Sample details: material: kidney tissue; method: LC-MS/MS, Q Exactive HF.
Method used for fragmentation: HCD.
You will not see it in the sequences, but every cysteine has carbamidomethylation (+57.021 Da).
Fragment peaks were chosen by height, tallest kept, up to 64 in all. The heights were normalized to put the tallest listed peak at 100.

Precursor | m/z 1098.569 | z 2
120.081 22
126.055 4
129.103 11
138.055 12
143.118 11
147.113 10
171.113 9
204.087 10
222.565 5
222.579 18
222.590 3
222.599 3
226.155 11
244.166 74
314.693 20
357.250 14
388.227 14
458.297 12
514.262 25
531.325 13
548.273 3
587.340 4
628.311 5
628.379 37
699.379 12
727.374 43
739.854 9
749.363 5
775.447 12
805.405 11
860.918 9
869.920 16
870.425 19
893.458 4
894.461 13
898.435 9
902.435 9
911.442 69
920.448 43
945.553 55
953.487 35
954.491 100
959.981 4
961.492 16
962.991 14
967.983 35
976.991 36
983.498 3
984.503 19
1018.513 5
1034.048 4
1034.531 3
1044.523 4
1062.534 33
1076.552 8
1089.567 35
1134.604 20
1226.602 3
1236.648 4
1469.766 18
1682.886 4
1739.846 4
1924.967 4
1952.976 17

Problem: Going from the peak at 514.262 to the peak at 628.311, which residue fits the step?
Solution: Gap 114.049: asparagine (N), residue mass 114.043.

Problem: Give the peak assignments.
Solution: y1 = 147.113; y2 = 244.166; y3 = 357.250; y4 = 458.297; y5 = 587.340; y10 = 1134.604; y13 = 1469.766; y15 = 1682.886; y18++ = 1034.048; b4 = 514.262; b5 = 628.311; b6 = 727.374; b8 = 961.492; b9 = 1062.534; b14++ = 805.405; b15++ = 869.920; b16++ = 920.448; b17 = 1952.976; b17++ = 976.991; y1-H2O = 129.103; y2-H2O = 226.155; b9-H2O = 1044.523; b13-H2O++ = 739.854; b15-H2O++ = 860.918; b16-H2O++ = 911.442; b17-H2O++ = 967.983; a6 = 699.379; a17 = 1924.967; prec-H2O++ = 1089.567; int. PSSYI = 548.273; b15++ 13C = 870.425

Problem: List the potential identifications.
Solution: ERLDNVPHTPSSYIETLPK 99%

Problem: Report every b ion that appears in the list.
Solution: b4, b5, b6, b8, b9, b14, b15, b16 and b17.

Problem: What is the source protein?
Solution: Nucleosome assembly protein 1-like 4 (NAP1L4, Q99733), residues 43 to 61.